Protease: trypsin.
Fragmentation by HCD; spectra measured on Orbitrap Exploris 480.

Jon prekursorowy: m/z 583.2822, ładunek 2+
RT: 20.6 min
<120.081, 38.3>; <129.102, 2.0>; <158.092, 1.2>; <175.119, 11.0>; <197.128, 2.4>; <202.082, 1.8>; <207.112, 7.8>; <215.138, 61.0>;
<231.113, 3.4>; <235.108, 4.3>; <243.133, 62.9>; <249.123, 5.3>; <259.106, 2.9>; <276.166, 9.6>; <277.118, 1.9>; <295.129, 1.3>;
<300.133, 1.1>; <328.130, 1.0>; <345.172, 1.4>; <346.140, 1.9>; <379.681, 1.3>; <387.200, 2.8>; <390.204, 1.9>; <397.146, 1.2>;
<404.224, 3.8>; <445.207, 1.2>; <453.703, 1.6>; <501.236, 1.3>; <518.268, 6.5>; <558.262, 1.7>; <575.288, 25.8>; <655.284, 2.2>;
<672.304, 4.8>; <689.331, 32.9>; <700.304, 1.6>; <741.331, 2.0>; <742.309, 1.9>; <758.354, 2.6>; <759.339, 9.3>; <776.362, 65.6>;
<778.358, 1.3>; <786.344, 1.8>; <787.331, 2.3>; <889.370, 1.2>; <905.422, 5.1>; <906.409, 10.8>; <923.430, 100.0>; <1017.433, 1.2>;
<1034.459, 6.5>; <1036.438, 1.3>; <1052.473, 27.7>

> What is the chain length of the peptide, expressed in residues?
A total of 10 residues.

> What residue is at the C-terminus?
R = arginine.

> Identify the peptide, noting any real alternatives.
IEFSNGNQTR
Confidence: firm, 99%

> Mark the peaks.
- y1, 175.119
- y2, 276.166
- y3, 404.224
- y4, 518.268
- y5, 575.288
- y6, 689.331
- y6^2, 345.172
- y7, 776.362
- y8, 923.430
- y9, 1052.473
- b2, 243.133
- b3, 390.204
- y1-NH3, 158.092
- y3-NH3, 387.200
- y4-NH3, 501.236
- y5-NH3, 558.262
- y6-NH3, 672.304
- y7-H2O, 758.354
- y7-NH3, 759.339
- y7-H2O^2, 379.681
- y8-H2O, 905.422
- y8-NH3, 906.409
- y8-NH3^2, 453.703
- y9-H2O, 1034.459
- a2, 215.138
- internal SN, 202.082
- internal FS-CO, 207.112
- internal FS, 235.108
- internal EF-CO, 249.123
- internal EF-H2O, 259.106
- internal EF, 277.118
- imm F, 120.081

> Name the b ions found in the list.
b2 and b3.